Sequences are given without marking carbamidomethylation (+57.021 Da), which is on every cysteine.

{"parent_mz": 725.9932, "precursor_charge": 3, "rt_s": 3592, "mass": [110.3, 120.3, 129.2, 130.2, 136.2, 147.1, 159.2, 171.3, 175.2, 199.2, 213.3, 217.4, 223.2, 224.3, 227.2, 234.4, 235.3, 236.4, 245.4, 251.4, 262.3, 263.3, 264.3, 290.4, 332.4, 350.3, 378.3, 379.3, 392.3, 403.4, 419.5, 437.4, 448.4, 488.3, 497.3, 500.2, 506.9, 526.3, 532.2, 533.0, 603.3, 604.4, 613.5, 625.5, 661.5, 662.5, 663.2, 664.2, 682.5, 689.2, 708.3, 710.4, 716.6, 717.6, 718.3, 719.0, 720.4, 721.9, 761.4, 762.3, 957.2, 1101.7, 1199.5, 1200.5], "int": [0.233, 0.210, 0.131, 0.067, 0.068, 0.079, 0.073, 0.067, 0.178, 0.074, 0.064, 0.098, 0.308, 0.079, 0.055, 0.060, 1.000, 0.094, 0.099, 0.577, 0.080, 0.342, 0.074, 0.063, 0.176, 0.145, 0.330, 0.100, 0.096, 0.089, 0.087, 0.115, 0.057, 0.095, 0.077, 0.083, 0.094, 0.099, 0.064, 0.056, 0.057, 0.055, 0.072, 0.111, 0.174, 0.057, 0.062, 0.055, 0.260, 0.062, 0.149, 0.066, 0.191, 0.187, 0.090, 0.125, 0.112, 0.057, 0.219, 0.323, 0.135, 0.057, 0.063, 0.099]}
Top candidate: DFDFESANAQFNKEEIDR via the M+1 peak - 0.85; another sequence or form - 0.15
Mods: none
Bonds covered: 10 of 17
Neutral mass: 2174.958 Da (M+1 peak)
Peaks accounted for: 235.3: a2 | 263.3: b2 | 378.3: b3 | 682.5: y11^2+ | 761.4: y13^2+ | 120.3: imm(F) | 175.2: y1 | 661.5: y5 | 350.3: a3 | 957.2: y16^2+ | 625.5: y10^2+ | 379.3: b3 13C | 245.4: b2-H2O | 718.3: y12^2+ | 403.4: y3 | 497.3: a4 | 290.4: y2 | 662.5: y5 13C

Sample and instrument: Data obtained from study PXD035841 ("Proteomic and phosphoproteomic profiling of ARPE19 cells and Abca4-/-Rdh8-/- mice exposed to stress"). Species listed for the study: Homo sapiens and Mus musculus. Experimental condition: genotype: Abca4-/-Rdh8-/- double knockout; material: retina. Digestion: trypsin. Recorded with HCD fragmentation (instrument: Orbitrap Fusion Lumos). Fragments were measured at unit resolution, so match them within 0.5 m/z.